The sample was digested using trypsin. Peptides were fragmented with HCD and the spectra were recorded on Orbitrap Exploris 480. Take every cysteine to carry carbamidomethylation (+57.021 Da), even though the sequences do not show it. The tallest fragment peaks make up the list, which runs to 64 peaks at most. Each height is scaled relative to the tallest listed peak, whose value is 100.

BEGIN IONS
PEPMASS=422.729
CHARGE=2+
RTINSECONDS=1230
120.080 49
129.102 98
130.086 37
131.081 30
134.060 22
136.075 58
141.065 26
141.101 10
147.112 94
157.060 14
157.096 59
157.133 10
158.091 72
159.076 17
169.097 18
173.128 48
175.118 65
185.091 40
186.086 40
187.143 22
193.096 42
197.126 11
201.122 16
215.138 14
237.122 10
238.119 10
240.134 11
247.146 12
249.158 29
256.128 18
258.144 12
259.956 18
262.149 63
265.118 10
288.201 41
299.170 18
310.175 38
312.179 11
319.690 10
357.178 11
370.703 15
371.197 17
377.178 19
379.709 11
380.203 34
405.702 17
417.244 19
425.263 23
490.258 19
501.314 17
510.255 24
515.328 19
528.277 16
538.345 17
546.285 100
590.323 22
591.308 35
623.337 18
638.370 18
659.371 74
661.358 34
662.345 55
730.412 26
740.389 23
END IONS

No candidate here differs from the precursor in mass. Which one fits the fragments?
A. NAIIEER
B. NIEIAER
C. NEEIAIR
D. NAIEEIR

D = NAIEEIR. Matched ions (b and y): 6 for A, 3 for B, 3 for C and 8 for D.

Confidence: almost certain, 99%
Interpreted peaks:
158.09 → a2
175.12 → y1
186.09 → b2
288.20 → y2
299.17 → b3
417.24 → y3
528.28 → y4-18
546.29 → y4
659.37 → y5
730.41 → y6